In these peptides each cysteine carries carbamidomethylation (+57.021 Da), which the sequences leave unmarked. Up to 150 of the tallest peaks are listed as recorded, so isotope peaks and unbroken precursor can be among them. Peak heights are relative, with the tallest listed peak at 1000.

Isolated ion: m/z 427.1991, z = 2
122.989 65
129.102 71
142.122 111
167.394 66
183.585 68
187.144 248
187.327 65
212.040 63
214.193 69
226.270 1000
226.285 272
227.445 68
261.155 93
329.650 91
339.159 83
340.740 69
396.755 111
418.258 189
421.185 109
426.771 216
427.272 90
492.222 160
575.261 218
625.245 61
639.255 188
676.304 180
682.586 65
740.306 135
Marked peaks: 261.16 y2, 421.19 y3, 492.22 y4, 639.26 y5, 740.31 y6, 129.10 y1-H2O, 575.26 y5-CH4SO, 676.30 y6-CH4SO, 187.14 a2
Candidate: LTM(ox)ACNK, firm, 99%
Modified residues: oxidation on M3; Mass error: +0.3 ppm; Bond coverage: 5 of 6; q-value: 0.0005; Protein: Filaggrin-2 (FLG2, Q5D862); Residues: 81-87; Taxon: Homo sapiens; Neutral mass: 852.384 Da; Order not fixed by the main ion series: N6-K7

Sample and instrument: The study's record names Synechocystis sp. PCC 6803 and Chlamydomonas reinhardtii. The sample: extract: co-immunoprecipitation eluate, in-gel trypsin digest. enzyme=trypsin. The peptide ions were fragmented by HCD.